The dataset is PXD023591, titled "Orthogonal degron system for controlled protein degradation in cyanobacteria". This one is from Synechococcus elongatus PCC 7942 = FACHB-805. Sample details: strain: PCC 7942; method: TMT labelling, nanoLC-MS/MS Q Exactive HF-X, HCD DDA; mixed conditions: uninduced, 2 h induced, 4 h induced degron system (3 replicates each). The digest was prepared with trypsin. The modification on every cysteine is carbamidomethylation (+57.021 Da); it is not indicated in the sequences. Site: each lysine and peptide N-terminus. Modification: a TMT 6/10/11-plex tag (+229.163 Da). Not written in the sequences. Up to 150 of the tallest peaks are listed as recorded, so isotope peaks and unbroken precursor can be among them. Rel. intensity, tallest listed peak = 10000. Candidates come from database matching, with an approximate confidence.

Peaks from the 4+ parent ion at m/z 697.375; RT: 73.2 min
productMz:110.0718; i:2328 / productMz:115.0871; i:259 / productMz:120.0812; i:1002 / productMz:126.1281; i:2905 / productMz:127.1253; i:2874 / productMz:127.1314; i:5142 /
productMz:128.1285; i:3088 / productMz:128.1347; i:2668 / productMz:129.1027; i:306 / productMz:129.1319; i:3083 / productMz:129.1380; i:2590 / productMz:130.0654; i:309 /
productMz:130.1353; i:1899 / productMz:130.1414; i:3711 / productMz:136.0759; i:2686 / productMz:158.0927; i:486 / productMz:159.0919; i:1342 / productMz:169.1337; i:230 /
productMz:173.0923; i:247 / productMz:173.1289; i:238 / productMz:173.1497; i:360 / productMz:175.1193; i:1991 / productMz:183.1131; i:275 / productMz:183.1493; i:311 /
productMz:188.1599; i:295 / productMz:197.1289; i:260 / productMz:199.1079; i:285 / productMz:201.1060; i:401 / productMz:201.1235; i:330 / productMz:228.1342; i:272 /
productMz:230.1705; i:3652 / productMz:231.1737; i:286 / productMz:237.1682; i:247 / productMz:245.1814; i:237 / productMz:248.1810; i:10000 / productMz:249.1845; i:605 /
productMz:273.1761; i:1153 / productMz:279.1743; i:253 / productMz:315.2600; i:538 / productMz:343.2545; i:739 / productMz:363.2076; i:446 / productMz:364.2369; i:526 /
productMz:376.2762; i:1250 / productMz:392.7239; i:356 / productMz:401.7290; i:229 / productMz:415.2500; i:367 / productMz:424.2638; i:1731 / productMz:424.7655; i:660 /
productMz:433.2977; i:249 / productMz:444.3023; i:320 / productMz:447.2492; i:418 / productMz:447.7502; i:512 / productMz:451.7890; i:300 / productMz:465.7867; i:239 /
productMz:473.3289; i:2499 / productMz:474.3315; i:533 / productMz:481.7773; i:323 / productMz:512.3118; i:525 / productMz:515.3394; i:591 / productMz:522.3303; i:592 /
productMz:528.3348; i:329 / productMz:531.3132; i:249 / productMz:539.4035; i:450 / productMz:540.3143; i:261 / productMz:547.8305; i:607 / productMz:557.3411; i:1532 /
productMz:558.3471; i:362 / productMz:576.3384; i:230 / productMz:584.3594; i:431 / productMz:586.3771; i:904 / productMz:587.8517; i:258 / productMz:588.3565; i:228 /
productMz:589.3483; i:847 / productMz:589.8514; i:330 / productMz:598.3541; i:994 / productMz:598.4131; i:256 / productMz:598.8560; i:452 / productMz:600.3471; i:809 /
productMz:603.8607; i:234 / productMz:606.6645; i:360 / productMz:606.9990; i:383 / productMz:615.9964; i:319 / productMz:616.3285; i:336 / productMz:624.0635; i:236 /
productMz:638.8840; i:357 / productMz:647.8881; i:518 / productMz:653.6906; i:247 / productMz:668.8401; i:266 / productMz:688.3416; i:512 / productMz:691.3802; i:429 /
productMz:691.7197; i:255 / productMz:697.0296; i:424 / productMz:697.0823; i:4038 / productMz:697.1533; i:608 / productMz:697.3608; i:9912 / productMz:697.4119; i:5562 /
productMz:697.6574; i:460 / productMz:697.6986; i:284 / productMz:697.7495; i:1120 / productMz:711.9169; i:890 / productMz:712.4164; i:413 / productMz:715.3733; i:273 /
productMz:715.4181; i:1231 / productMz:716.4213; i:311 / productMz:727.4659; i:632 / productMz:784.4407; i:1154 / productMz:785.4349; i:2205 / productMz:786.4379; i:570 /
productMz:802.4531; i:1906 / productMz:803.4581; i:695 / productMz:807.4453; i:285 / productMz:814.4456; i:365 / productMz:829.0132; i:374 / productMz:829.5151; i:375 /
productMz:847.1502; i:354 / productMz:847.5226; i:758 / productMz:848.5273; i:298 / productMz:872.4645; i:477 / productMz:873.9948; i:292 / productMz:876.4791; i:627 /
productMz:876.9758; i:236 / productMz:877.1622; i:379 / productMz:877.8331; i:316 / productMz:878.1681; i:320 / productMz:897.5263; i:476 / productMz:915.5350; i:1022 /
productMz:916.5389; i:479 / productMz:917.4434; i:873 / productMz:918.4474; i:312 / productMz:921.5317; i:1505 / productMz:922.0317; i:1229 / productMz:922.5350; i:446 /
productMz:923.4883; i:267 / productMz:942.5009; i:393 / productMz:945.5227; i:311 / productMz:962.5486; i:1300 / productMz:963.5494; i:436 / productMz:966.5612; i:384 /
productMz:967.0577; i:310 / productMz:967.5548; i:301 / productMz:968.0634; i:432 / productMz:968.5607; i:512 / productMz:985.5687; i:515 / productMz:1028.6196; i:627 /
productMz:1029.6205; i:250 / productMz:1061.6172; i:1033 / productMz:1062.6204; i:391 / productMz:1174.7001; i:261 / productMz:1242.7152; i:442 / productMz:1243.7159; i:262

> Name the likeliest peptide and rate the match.
1. LRLDPAQATVQVDDYSPMPLTAR: 0.99

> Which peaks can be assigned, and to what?
- reporter, 126.1281
- reporter, 127.1253
- reporter, 127.1314
- reporter, 128.1285
- reporter, 128.1347
- reporter, 129.1319
- reporter, 129.1380
- reporter, 130.1353
- reporter, 130.1414
- immonium Y, 136.0759
- y1-NH3, 158.0927
- y1, 175.1193
- tag ion, 230.1705
- tag ion isotope, 231.1737
- y5++, 279.1743
- a1, 315.2600
- b1, 343.2545
- b4++, 364.2369
- b7++, 512.3118
- y5-NH3, 540.3143
- b8++, 547.8305
- y5, 557.3411
- y5 isotope, 558.3471
- b9-H2O++, 589.3483
- b9-H2O++ isotope, 589.8514
- b9++, 598.3541
- b9++ isotope, 598.8560
- b10-H2O++, 638.8840
- b10++, 647.8881
- b11++, 711.9169
- b11++ isotope, 712.4164
- b4, 727.4659
- y7, 785.4349
- y7 isotope, 786.4379
- y8, 872.4645
- b14++, 876.4791
- b14++ isotope, 876.9758

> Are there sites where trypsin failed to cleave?
1 left uncut: after R2.

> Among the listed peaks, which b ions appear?
b1, b4, b7, b8, b9, b10, b11 and b14.